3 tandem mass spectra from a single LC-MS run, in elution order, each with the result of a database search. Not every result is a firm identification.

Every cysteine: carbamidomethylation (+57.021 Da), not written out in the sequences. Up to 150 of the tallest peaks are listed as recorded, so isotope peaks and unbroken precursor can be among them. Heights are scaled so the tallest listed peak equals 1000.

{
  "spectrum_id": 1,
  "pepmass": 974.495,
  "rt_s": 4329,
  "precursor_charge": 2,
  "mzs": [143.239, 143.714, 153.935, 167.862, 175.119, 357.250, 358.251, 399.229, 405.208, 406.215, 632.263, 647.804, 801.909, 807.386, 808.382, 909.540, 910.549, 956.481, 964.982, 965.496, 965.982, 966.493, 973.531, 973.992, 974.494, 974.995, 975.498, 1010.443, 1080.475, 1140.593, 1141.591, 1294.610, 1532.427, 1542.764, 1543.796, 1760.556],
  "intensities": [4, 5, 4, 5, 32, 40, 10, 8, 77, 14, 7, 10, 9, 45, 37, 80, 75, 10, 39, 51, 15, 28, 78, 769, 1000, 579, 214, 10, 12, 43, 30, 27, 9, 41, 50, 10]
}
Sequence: LRELGVQAASDTVSDTER at M+1
Posterior probability: 90%
Order not fixed by the main ion series: L1-E3, L4-A8, A9-D11, T12-D15, T16-E17
Annotated peaks:
175.119: y1
399.229: b3
405.208: y3
406.215: y3 M+1
807.386: y7
808.382: y7 M+1
964.982: p-H2O(2+)
973.992: p(2+)
974.494: p(2+) M+1
974.995: p(2+) M+2
975.498: p(2+) M+3
1080.475: y10
1140.593: b11
1141.591: b11 M+1
1542.764: b15

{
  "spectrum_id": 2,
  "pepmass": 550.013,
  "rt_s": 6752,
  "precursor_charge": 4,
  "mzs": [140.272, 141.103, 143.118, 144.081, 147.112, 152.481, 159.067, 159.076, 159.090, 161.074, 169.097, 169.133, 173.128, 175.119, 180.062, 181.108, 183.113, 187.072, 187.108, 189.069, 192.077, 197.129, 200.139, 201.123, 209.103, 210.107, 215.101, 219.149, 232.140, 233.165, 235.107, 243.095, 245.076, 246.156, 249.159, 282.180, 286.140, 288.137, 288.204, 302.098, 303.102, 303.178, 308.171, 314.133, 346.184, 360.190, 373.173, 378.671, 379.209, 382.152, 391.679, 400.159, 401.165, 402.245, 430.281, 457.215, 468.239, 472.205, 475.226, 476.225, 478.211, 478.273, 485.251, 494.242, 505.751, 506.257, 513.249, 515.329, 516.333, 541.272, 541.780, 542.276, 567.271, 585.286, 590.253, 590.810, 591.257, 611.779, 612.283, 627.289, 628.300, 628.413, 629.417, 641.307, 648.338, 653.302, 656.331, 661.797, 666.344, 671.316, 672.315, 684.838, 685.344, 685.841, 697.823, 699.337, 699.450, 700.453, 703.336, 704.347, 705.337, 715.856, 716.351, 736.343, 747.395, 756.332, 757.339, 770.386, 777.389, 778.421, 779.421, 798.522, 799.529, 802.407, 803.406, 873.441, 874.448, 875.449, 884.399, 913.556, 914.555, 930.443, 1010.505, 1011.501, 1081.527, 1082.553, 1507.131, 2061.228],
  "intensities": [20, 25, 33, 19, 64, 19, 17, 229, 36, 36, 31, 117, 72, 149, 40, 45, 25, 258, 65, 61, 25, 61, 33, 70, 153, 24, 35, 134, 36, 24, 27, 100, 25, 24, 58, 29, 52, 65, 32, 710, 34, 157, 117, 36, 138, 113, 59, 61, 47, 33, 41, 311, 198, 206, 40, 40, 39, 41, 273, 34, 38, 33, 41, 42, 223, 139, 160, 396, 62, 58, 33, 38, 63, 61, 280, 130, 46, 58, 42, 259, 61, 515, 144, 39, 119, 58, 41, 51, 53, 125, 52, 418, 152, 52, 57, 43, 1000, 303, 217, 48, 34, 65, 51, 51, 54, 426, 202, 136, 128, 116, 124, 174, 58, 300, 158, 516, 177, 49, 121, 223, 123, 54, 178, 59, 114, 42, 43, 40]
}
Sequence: DFHINEAGMVAHAVLDENGR at M+2
Posterior probability: 99%
From protein: Uncharacterized protein (Bd0086, Q6MRJ3) | Position in protein: 295-314 | Order not fixed by the main ion series: D1-H3
Annotated peaks:
175.119: y1
232.140: y2
235.107: a2
288.137: int(GMV)
308.171: int(VAH)
346.184: y3
378.671: b6(2+)
379.209: int(VAHA)
382.152: b3-H2O
400.159: b3
457.215: y4-H2O
472.205: int(LDEN)
475.226: y4
476.225: y4 M+1
485.251: a4
505.751: y9(2+)
506.257: y9(2+) M+1
513.249: b4
541.272: y10(2+)
590.253: y5
590.810: y11(2+)
591.257: y5 M+1
627.289: b5
656.331: y12(2+)
661.797: b12(2+)
684.838: y13(2+)
685.344: y13(2+) M+1
685.841: y13(2+) M+2
703.336: y6
756.332: b6
757.339: b6 M+1
802.407: y7
803.406: y7 M+1
873.441: y8
874.448: y8 M+1
875.449: y8 M+2
884.399: b8
1010.505: y9
1011.501: y9 M+1
1081.527: y10

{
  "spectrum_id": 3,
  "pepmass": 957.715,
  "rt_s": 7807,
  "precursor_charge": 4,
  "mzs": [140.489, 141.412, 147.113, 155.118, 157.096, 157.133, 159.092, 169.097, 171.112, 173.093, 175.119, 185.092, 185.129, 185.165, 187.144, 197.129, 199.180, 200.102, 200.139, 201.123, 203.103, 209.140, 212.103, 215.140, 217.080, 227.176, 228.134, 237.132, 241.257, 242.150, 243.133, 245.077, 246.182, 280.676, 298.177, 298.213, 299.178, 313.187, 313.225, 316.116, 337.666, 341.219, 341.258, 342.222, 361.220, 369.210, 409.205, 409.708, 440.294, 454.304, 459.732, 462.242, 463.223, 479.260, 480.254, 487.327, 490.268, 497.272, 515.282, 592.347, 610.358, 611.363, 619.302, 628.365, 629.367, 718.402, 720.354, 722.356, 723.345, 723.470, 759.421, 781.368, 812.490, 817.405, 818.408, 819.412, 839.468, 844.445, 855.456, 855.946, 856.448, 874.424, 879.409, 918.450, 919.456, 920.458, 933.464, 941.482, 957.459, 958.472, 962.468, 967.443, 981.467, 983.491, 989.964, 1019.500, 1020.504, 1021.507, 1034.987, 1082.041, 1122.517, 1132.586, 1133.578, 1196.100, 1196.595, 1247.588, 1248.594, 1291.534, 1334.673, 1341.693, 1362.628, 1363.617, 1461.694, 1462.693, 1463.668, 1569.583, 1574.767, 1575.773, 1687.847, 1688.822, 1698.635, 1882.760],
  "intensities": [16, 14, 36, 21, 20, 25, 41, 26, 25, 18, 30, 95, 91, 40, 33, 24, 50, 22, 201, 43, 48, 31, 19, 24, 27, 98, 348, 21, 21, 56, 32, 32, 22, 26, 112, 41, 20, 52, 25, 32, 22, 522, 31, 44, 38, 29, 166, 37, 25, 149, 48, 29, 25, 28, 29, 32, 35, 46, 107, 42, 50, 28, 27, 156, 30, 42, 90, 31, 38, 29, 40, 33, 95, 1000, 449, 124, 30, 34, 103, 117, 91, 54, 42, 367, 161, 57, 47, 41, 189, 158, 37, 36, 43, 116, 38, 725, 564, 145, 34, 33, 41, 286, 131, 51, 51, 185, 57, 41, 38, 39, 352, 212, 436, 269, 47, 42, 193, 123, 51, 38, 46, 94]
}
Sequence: TTLQALIALYDNCNSLHTNAYDEAITTPTEESVR at M+3
Posterior probability: 60%
Other contenders: TTLQALIAIYDNCNSLHTNAYDEAITTPTEESVR at M+3 (confidence 10%); TTLQALIALYDNCNSLHTN(+0.98)AYDEAITTPTEESVR at M+2 (confidence 5%); TTLQALIALYDNCN(+0.98)SLHTNAYDEAITTPTEESVR at M+2 (confidence 5%); none of these (confidence 20%)
Annotated peaks (first sequence):
157.133: int(AL-CO)
175.119: y1
185.092: b2-H2O
185.129: int(AL)
187.144: int(TL-CO)
197.129: int(TL-H2O)
199.180: int(LI-CO)
200.102: int(QA)
201.123: int(SL)
203.103: b2
215.140: int(TL)
217.080: int(ES)
227.176: int(LI)
242.150: int(LQ)
245.077: int(DE)
298.177: b3-H2O
298.213: int(ALI)
299.178: b3-H2O M+1
313.187: int(LQA)
316.116: int(DEA)
361.220: y3
409.205: y7(2+)
409.708: y7(2+) M+1
459.732: y8(2+)
463.223: int(ALYD)
490.268: y4
497.272: b5-H2O
515.282: b5
610.358: b6-H2O
611.363: b6-H2O M+1
619.302: y5
628.365: b6
629.367: b6 M+1
720.354: y6
812.490: b8
817.405: y7
818.408: y7 M+1
819.412: y7 M+2
918.450: y8
919.456: y8 M+1
920.458: y8 M+2
1019.500: y9
1020.504: y9 M+1
1021.507: y9 M+2
1132.586: y10
1574.767: b14-NH3
1575.773: b14-NH3 M+1

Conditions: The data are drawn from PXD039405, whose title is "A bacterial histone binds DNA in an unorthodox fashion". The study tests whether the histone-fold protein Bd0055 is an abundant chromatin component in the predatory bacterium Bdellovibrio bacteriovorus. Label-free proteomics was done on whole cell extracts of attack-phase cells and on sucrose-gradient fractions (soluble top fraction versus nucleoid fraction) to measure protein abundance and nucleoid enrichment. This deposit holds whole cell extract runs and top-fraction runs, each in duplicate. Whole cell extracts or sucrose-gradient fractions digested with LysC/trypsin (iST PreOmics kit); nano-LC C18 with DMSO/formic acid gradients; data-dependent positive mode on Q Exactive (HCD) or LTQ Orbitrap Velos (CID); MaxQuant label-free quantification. Experimental condition: organism: Bdellovibrio bacteriovorus; material: cells; extract: whole cell extract; method: Q Exactive, HCD, 120 min gradient. Proteins were cut into peptides with trypsin. Fragmented by HCD.